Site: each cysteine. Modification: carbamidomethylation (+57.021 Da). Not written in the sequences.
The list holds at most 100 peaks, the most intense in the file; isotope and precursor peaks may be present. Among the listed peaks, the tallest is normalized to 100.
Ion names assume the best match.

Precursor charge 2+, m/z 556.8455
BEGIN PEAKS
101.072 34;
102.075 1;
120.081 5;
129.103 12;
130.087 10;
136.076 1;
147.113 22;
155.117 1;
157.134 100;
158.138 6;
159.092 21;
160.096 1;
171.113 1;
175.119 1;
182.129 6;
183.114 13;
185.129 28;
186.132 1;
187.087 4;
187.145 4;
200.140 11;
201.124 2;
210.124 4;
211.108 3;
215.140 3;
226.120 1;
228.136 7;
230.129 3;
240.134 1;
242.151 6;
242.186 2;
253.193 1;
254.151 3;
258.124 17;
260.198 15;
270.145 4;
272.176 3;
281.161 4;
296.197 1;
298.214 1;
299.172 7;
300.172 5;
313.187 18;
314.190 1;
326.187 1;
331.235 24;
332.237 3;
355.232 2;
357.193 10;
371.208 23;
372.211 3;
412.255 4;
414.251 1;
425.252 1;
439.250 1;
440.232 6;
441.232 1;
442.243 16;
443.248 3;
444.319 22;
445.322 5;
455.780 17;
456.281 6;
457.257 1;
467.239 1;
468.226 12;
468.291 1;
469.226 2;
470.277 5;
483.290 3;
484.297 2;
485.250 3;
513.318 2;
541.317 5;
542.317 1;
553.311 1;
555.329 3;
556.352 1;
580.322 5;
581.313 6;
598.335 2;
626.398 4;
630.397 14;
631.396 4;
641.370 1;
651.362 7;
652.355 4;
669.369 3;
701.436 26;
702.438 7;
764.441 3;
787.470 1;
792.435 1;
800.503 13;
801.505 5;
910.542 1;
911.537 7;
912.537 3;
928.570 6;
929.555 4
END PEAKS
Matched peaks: 147.113 is y1; 260.198 is y2; 331.235 is y3; 444.319 is y4; 630.397 is y5; 701.436 is y6; 800.503 is y7; 928.570 is y8; 185.129 is b2; 313.187 is b3; 412.255 is b4; 483.290 is b5; 669.369 is b6; 129.103 is y1-18; 130.087 is y1-17; 242.186 is y2-18; 911.537 is y8-17; 651.362 is b6-18; 764.441 is b7-18; 157.134 is a2; 171.113 is int. VA; 200.140 is int. QV-28; 228.136 is int. QV; 230.129 is int. AW-28; 242.151 is int. IQ; 258.124 is int. AW; 272.176 is int. WL-28; 298.214 is int. LAL; 299.172 is int. QVA; 300.172 is int. WL; 357.193 is int. VAW; 371.208 is int. AWL; 442.243 is int. AWLA; 470.277 is int. VAWL; 485.250 is int. QVAW; 101.072 is imm. Q; 159.092 is imm. W; 102.075 is imm. Q M+1; 158.138 is a2 M+1; 160.096 is imm. W M+1; 186.132 is b2 M+1; 314.190 is b3 M+1; 332.237 is y3 M+1; 372.211 is int. AWL M+1; 443.248 is int. AWLA M+1; 445.322 is y4 M+1; 484.297 is b5 M+1; 631.396 is y5 M+1; 702.438 is y6 M+1; 801.505 is y7 M+1; 912.537 is y8-17 M+1
Interpretation: AIQVAWLALK
Match confidence: 99%
Modified residues: none | Calculated mass: 1111.6754 Da | Intensity explained: 78% | Bonds covered: 8 of 9 | Protein match: 26S proteasome regulatory subunit S5A (rpn-10, Q1K946) | Position in protein: 92-101 | Neutral mass: 1111.676 Da | Stretches of unproven order: A1-I2

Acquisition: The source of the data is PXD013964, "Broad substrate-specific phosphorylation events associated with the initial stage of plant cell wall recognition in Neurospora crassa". The sample was sourced from Neurospora crassa. Sample details: strain: FGSC 2489; genotype: wild type; medium: Vogel's salts, pre-grown on 2% sucrose; treatment: D-xylose; dose: 2 mM; time: 2 minute. Proteins were proteolysed with trypsin. The spectra were recorded on Q Exactive.